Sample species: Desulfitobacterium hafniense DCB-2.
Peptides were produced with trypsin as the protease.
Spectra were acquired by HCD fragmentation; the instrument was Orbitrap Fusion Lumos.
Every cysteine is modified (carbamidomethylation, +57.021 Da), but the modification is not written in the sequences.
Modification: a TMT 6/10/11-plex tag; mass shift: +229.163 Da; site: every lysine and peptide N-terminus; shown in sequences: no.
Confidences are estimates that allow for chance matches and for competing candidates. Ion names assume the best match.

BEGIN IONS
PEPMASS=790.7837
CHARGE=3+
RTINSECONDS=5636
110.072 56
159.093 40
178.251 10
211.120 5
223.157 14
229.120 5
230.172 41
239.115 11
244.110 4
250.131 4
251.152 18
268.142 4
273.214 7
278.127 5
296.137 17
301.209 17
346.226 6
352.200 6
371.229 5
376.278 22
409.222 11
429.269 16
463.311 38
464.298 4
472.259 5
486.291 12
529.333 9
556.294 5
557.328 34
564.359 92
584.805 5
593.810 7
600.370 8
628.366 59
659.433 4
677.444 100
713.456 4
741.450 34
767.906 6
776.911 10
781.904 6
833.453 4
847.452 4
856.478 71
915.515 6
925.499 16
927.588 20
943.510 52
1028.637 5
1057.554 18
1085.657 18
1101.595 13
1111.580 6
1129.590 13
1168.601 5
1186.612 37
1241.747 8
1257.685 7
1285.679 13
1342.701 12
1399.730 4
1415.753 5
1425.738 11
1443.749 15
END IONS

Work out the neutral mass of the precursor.
The expression (m/z − 1.00728) × 3 evaluates to 2369.329 Da.

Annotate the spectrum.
[(677.444, "y4"), (564.359, "y3"), (856.478, "b7"), (628.366, "b5"), (110.072, "imm H"), (943.510, "b8"), (230.172, "intact tag"), (159.093, "imm W"), (463.311, "y2"), (1186.612, "b10"), (557.328, "b4"), (741.450, "b6"), (376.278, "y1"), (927.588, "y6"), (1085.657, "y8"), (251.152, "internal HL"), (301.209, "b1"), (296.137, "internal GTH"), (429.269, "b2"), (925.499, "b8-H2O"), (1443.749, "b13"), (223.157, "y2-H2O²⁺"), (1285.679, "b11"), (1101.595, "a9"), (1129.590, "b9"), (486.291, "b3"), (1342.701, "b12"), (1425.738, "b13-H2O"), (239.115, "internal TH"), (409.222, "internal GTHL"), (529.333, "a4"), (1241.747, "y10"), (600.370, "a5"), (1257.685, "a11"), (273.214, "a1"), (352.200, "internal THL"), (781.904, "b14-H2O²⁺"), (915.515, "a8"), (1111.580, "b9-H2O"), (211.120, "internal TH-CO"), (1168.601, "b10-H2O"), (1415.753, "a13"), (1028.637, "y7"), (278.127, "internal GTH-H2O"), (229.120, "internal ID"), (659.433, "y4-H2O"), (464.298, "y6²⁺"), (847.452, "b15²⁺"), (713.456, "a6"), (244.110, "internal WG")]

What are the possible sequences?
AQGAAIDSWGVGTHLITSK
Probability correct: 0.99
Lower-ranked matches: none found